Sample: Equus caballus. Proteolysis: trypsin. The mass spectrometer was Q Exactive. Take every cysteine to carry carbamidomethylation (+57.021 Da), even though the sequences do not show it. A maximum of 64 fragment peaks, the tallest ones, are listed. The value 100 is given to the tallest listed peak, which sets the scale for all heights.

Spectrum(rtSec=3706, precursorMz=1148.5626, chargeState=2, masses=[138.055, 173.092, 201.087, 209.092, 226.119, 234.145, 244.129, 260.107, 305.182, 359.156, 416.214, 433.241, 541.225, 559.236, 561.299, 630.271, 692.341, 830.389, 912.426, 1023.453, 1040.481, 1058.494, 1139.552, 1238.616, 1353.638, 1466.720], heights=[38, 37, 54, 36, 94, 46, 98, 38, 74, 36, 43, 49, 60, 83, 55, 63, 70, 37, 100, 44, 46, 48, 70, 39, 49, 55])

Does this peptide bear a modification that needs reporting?
Modifications to report: none.

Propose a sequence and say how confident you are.
AEDKDASLLDVVQGYMQQASK, high, 99%

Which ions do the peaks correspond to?
173.092,a2
201.087,b2
234.145,y2
244.129,internal-DK
260.107,internal-MQ
305.182,y3
359.156,internal-DKD
416.214,y4-NH3
433.241,y4
541.225,b5-H2O
559.236,b5
561.299,y5
630.271,b6
692.341,y6
830.389,b8
912.426,y8
1023.453,y9-NH3
1040.481,y9
1058.494,b10
1139.552,y10
1238.616,y11
1353.638,y12
1466.720,y13

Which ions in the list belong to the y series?
y2, y3, y4, y5, y6, y8, y9, y10, y11, y12 and y13.

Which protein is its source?
Apolipoprotein C-III (APOC3, P0DN28), residues 19 to 39; number of other genes with the same peptide: 1.